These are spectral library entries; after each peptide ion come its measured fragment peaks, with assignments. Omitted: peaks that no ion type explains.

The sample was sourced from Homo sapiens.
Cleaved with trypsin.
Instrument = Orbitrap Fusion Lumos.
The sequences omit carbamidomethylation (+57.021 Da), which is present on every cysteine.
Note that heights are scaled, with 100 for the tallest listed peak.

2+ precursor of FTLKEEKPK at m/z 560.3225
120.080 : 38 imm. F
129.101 : 100 y1-H2O
147.112 : 23 y1
221.127 : 40 a2
226.154 : 24 y2-H2O
231.112 : 24 b2-H2O
242.185 : 20 int LK
244.164 : 69 y2
249.122 : 33 b2
344.196 : 15 b3-H2O
372.259 : 16 y3
379.723 : 16 y6++
436.264 : 28 y7++
486.788 : 24 y8++
490.299 : 9 b4
501.299 : 13 y4
515.279 : 18 int KEEK
551.317 : 36 p-H2O++
551.818 : 36 p-H2O++ iso1
601.334 : 10 b5-H2O
612.334 : 15 y5-H2O
619.342 : 16 b5
630.343 : 40 y5
748.389 : 13 b6
758.436 : 54 y6
871.521 : 43 y7
876.479 : 16 b7
972.569 : 9 y8
Reliability: very strong, 99%

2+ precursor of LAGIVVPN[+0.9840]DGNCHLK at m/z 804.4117
147.112 : 4 y1
157.133 : 4 a2
185.128 : 9 b2
213.160 : 4 int IV
214.155 : 4 a3
242.149 : 38 b3
270.180 : 8 int GIV
296.196 : 4 int VVP
327.239 : 30 a4
341.218 : 29 int AGIV
355.233 : 18 b4
409.280 : 10 int IVVP
426.307 : 13 a5
454.302 : 16 b5
528.233 : 13 y9++
728.349 : 15 y6
843.376 : 17 y7
941.381 : 4 y8-NH3
958.402 : 19 y8
1037.442 : 13 y9-H2O
1055.454 : 100 y9
1154.524 : 16 y10
1253.594 : 12 y11
Reliability: very strong, 99%

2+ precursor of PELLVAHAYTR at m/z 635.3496
136.075 : 19 imm. Y
175.119 : 30 y1
199.107 : 43 a2
227.102 : 100 b2
340.186 : 73 b3
425.272 : 11 a4
453.271 : 18 b4
510.265 : 18 y4
522.304 : 12 y9++
647.327 : 44 y5
718.361 : 80 y6
817.428 : 83 y7
930.514 : 56 y8
1043.595 : 39 y9
1172.645 : 16 y10
Reliability: very strong, 99%

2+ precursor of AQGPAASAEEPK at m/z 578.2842
129.102 : 42 y1-H2O
147.113 : 18 y1
155.081 : 10 int GP
183.076 : 26 b2-NH3
200.103 : 41 b2
226.118 : 10 int GPA
244.165 : 35 y2
257.124 : 12 b3
283.142 : 8 int QGP
297.156 : 7 int GPAA
337.150 : 10 b4-NH3
450.227 : 8 y9++
478.738 : 6 y10++
569.279 : 8 p-H2O++
573.292 : 9 y5
660.321 : 37 y6
731.354 : 23 y7
802.393 : 19 y8
899.446 : 23 y9
956.467 : 100 y10
Reliability: very strong, 99%